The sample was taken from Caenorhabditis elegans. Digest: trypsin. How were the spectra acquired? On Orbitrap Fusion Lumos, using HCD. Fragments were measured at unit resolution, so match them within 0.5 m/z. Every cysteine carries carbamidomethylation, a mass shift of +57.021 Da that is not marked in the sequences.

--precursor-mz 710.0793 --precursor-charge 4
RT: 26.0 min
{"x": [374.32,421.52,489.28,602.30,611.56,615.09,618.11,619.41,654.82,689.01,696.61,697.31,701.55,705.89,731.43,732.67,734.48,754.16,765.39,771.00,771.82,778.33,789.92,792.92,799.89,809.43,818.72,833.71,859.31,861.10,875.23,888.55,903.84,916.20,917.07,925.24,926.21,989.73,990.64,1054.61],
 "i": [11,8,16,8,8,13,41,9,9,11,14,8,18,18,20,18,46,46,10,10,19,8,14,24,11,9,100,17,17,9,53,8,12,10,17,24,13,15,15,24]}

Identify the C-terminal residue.
R, that is, arginine.

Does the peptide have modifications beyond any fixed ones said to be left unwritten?
None.

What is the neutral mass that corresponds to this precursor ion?
Neutral mass: 2836.288 Da; formula: (m/z − 1.00728) × 4.

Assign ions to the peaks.
374.32 y3
489.28 y4
615.09 b11 2+
618.11 y5
696.61 b12 2+
705.89 precursor-H2O 4+
731.43 y6
754.16 b13 2+
809.43 b14-H2O 2+
818.72 b14 2+
859.31 y7
875.23 b15 2+
888.55 b23 3+
925.24 b16 2+

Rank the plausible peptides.
ADRSRADQQAEYDELTEQLEDQAR
Probability correct: 0.99
Not ruled out: none found

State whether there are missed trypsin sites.
Yes, 2: after R3 and R5.

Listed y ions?
y3, y4, y5, y6 and y7.

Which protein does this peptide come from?
Myosin-2 (myo-2, P12845), residues 1148 to 1171.

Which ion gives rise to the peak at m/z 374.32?
At m/z 374.32: y3, corresponding to the last 3 residues (QAR), charge 1+.